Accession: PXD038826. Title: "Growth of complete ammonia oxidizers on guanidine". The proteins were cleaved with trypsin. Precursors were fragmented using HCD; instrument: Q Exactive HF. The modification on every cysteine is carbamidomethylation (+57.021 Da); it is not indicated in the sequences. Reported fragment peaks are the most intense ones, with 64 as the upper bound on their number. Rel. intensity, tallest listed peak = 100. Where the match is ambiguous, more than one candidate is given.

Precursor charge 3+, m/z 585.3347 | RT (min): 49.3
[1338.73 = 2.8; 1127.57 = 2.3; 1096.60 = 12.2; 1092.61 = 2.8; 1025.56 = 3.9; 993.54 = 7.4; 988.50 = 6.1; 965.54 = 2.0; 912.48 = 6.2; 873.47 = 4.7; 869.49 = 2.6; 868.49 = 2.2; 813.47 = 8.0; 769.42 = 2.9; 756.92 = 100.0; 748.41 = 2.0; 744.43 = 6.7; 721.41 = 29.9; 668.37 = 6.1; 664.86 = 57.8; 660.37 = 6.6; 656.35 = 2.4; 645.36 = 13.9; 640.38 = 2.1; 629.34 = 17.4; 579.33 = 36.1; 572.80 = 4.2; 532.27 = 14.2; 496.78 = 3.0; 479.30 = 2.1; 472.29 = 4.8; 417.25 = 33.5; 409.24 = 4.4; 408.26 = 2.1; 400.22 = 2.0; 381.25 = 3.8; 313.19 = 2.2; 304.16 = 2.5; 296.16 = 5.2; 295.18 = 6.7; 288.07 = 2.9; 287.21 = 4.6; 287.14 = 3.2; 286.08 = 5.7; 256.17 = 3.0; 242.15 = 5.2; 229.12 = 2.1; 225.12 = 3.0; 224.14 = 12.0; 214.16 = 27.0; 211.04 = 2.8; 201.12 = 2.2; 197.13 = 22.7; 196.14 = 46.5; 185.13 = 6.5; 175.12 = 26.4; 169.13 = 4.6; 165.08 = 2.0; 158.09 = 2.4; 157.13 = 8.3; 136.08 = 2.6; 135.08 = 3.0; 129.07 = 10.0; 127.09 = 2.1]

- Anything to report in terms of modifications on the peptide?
  No modification to report.

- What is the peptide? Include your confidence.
  QIALALRDEVLDLER
Reliability: 0.99

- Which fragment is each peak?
  175.12 → y1
304.16 → y2
417.25 → y3
532.27 → y4
645.36 → y5
744.43 → y6
873.47 → y7
988.50 → y8
572.80 → y9++
629.34 → y10++
664.86 → y11++
721.41 → y12++
756.92 → y13++
813.47 → y14++
242.15 → b2
313.19 → b3
158.09 → y1-NH3
287.14 → y2-NH3
400.22 → y3-NH3
1127.57 → y9-NH3
656.35 → y11-NH3++
748.41 → y13-NH3++
224.14 → b2-H2O
225.12 → b2-NH3
295.18 → b3-H2O
296.16 → b3-NH3
408.26 → b4-H2O
409.24 → b4-NH3
479.30 → b5-H2O
993.54 → b9-NH3
496.78 → b9-H2O++
1092.61 → b10-NH3
660.37 → b12-H2O++
214.16 → a2
579.33 → parent-H2O+++
157.13 → internal IA-CO
185.13 → internal IA
201.12 → internal EV-CO
229.12 → internal EV
256.17 → internal ALA